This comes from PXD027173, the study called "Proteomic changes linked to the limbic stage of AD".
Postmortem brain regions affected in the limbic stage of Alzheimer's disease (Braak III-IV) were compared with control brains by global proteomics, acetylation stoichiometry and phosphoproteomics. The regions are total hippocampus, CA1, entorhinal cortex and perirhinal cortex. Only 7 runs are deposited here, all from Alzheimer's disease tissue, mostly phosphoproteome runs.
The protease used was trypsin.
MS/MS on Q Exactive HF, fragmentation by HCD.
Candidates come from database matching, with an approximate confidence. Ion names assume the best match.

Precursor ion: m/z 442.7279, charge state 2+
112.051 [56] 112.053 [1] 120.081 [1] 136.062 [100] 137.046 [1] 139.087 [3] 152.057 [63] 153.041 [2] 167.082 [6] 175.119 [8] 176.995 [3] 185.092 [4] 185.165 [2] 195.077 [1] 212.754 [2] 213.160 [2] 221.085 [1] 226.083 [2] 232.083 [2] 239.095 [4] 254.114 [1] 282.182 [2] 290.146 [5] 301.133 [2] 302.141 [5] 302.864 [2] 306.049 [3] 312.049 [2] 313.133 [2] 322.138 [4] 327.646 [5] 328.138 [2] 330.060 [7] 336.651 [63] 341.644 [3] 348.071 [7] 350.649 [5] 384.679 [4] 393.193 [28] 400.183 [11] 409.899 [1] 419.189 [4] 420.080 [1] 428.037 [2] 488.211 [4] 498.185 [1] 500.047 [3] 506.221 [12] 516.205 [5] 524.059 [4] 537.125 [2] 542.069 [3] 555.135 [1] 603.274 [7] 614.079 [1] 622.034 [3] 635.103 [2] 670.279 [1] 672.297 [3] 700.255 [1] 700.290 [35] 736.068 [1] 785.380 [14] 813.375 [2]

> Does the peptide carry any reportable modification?
Yes. What should be reported: dehydration on S3.

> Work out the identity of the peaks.
y1 +R	175.119
y2 +D	290.146
y3 +E	419.189
y4 +S	506.221
y5 +P	603.274
y5++	302.141
y6 +S(-h2o)	672.297
y6++	336.651
y7 +I	785.380
y7++	393.193
b2 +VI	213.160
b3 +S(-h2o)	282.182
y4-H2O	488.211
y6-H2O++	327.646
y6-NH3++	328.138
y7-NH3++	384.679
a2	185.165
internal S(-h2o)PS	254.114

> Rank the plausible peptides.
VIS(-h2o)PSEDR
Confidence: probable, 90%
Other candidates: nothing close

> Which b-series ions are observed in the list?
b2 and b3.

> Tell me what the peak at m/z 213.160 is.
The ion b2 accounts for m/z 213.160: the first 2 residues (VI), charge 1+.

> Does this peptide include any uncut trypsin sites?
Zero missed sites.

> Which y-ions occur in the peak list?
y1, y2, y3, y4, y5, y6 and y7.